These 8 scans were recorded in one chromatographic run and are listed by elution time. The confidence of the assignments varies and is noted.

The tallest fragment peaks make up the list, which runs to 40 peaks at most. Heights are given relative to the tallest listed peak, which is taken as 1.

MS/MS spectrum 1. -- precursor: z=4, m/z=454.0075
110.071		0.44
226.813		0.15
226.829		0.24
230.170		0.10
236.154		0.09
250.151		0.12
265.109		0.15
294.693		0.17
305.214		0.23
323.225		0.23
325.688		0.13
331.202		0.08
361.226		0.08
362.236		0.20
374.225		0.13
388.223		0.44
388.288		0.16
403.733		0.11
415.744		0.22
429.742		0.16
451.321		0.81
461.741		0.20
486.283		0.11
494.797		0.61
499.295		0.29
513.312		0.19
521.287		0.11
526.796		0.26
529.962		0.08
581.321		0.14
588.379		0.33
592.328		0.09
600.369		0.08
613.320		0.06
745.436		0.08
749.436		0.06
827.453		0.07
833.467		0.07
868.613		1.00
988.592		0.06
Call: unknown

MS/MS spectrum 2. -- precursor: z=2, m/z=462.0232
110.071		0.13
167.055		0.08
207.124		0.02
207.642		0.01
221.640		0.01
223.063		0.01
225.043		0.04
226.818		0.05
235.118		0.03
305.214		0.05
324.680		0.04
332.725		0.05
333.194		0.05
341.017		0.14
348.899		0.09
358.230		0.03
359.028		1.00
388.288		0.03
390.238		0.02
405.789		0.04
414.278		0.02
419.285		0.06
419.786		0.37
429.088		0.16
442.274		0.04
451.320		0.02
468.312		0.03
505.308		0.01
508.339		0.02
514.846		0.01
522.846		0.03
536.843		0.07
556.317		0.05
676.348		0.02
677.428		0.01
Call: unidentified

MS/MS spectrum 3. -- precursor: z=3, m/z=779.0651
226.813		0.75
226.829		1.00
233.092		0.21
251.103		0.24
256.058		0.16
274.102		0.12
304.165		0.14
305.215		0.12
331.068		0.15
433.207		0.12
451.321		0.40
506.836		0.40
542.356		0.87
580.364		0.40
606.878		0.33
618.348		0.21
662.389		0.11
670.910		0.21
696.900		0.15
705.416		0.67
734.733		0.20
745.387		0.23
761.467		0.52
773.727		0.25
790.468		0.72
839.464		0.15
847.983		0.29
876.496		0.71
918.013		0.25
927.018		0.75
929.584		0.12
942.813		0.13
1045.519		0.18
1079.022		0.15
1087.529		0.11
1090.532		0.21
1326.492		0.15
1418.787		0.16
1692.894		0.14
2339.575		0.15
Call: no confident match

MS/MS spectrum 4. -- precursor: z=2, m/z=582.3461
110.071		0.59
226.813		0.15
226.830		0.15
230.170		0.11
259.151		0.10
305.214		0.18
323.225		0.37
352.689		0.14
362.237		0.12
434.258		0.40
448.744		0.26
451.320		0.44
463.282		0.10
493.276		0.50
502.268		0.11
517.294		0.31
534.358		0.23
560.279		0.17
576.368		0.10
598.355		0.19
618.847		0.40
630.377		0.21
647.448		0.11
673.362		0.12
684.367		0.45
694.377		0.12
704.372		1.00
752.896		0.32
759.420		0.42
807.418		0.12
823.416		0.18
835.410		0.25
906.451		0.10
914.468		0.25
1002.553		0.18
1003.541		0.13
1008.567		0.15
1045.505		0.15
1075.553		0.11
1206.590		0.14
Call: unassigned

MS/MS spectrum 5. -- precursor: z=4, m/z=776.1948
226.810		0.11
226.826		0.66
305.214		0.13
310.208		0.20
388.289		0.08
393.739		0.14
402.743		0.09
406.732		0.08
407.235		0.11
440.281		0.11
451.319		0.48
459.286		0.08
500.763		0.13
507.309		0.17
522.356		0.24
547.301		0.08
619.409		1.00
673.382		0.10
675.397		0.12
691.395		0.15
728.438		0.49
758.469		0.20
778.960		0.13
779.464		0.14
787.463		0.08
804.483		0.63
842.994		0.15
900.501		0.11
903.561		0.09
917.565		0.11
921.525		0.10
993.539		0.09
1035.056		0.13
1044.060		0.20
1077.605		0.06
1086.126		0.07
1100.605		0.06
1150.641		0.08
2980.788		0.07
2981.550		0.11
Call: unknown

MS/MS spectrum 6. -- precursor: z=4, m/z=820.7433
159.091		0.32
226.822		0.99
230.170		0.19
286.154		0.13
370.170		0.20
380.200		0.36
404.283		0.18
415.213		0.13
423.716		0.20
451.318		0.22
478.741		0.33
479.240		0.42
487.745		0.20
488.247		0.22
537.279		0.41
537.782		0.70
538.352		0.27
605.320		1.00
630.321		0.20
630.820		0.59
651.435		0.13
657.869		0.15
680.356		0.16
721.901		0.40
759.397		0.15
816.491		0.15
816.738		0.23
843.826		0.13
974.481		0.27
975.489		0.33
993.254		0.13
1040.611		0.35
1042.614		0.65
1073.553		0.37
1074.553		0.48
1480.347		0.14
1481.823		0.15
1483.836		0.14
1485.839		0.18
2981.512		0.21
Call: [TMTpro]-VLSTSEAK[TMTpro]LEK[TMTpro]EVNSTISK[TMTpro]
Certainty: 0.60
Alternative assignments: -
Assigned peaks:
404.283	b1
451.318	y1
538.352	y2
651.435	y3
816.491	precursor-NH3^4
816.738	precursor-NH3^4 isotope

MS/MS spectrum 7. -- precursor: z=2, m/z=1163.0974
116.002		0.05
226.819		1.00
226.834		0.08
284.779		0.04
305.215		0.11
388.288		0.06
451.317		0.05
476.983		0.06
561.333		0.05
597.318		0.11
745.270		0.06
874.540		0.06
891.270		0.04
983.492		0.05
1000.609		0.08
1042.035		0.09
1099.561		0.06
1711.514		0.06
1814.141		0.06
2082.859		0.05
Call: none found

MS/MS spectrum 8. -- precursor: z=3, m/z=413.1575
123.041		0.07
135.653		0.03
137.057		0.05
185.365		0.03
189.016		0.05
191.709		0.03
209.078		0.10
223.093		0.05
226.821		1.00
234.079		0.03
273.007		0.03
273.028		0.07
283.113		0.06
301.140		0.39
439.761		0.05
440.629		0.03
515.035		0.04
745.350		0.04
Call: unassigned

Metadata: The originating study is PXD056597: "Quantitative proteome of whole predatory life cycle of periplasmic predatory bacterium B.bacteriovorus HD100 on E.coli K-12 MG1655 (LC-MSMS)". Taxonomy: Bdellovibrio bacteriovorus HD100. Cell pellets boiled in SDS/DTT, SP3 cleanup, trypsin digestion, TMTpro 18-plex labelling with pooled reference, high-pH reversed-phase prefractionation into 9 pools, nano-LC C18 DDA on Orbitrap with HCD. Sample details: strain: HD100 and K-12 MG1655; material: cell pellet; genotype: wild type; medium: Ca/HEPES buffer. The enzyme used for digestion was trypsin. Analysis was carried out on Orbitrap Fusion Lumos.